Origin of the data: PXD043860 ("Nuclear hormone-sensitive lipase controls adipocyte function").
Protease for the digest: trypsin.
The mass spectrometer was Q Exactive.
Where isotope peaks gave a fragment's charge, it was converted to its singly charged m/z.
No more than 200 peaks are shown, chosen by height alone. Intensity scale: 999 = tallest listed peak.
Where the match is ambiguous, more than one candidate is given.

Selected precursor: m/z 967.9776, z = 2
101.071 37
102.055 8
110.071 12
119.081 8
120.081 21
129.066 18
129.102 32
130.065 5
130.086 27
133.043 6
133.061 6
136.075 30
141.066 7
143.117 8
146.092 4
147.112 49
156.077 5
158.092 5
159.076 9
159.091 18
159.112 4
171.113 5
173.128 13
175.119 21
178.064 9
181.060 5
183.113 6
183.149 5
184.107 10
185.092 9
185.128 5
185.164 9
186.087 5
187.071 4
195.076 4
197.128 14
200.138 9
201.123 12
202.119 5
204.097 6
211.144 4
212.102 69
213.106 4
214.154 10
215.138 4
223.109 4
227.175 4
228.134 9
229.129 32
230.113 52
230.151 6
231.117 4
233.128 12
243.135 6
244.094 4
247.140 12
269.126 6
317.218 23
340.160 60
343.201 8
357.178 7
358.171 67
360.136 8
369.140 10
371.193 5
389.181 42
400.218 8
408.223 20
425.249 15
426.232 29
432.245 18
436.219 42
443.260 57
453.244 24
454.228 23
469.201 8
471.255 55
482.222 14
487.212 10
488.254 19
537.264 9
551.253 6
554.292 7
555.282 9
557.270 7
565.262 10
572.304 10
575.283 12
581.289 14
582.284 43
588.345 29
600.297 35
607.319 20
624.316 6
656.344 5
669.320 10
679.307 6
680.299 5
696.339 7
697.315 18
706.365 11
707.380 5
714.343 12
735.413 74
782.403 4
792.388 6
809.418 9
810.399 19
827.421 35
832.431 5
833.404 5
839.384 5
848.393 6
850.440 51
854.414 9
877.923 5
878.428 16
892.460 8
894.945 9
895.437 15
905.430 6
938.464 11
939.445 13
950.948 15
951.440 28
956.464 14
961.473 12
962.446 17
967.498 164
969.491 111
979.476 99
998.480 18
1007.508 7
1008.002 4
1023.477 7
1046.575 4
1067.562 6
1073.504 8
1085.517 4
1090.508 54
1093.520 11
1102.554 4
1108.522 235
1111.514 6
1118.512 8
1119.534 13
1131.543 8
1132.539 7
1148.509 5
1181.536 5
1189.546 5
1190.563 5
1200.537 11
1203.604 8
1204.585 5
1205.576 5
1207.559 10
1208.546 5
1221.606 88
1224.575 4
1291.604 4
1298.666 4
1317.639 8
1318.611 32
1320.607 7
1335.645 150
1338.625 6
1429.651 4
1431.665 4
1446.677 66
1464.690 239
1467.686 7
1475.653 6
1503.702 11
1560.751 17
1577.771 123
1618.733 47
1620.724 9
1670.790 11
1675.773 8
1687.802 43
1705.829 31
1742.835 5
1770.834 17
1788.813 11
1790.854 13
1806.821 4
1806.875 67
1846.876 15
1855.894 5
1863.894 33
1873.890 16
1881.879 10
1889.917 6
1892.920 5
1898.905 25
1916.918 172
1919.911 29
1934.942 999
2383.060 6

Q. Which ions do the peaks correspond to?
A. y1 at 147.112 | y3 at 317.218 | y4 at 432.245 | y5 at 588.345 | y6 at 735.413 | y7 at 850.440 | y8 at 979.476 | y9 at 1108.522 | y10 at 1221.606 | y11 at 1335.645 | y12 at 1464.690 | y13 at 1577.771 | y14 at 1705.829 | y15 at 1806.875 | y16 at 1863.894 | b2 at 129.066 | b3 at 230.113 | b4 at 358.171 | b5 at 471.255 | b6 at 600.297 | b7 at 714.343 | b8 at 827.421 | b9 at 956.464 | b10 at 1085.517 | b11 at 1200.537 | b13 at 1503.702 | b14 at 1618.733 | b16 at 1788.813 | y1-18 at 129.102 | y1-17 at 130.086 | y7-18 at 832.431 | y7-17 at 833.404 | y8-18 at 961.473 | y8-17 at 962.446 | y9-18 at 1090.508 | y10-18 at 1203.604 | y10-17 at 1204.585 | y11-18 at 1317.639 | y11-17 at 1318.611 | y12-18 at 1446.677 | y13-17 at 1560.751 | y14-18 at 1687.802 | y15-18^2 at 894.945 | y15-17^2 at 895.437 | y16-17 at 1846.876 | b3-18 at 212.102 | b4-18 at 340.160 | b5-18 at 453.244 | b5-17 at 454.228 | b6-18 at 582.284 | b7-17 at 697.315 | b8-18 at 809.418 | b8-17 at 810.399 | b9-18 at 938.464 | b9-17 at 939.445 | b16-18 at 1770.834 | a2 at 101.071 | a3 at 202.119 | a5 at 443.260 | a6 at 572.304 | precursor at 1934.942 | int GT-18 at 141.066 | int GL-28 at 143.117 | int GT at 159.076 | int GL at 171.113 | int NI-28 at 200.138 | int IE-28 at 215.138 | int NI at 228.134 | int IE at 243.135 | int EN at 244.094 | int IEN at 357.178 | int QIE at 371.193 | int GTQI at 400.218 | Imm-E at 102.055 | Imm-F at 120.081 | b3-18 13C at 213.106 | b3 13C at 231.117

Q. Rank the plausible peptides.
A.
* AGTQIENIEEDFRDGLK (99%)

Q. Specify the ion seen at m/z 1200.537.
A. m/z 1200.537 is b11: the first 11 residues (AGTQIENIEED), charge 1+.

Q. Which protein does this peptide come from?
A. Alpha-actinin-1 (ACTN1, P12814), residues 48 to 64.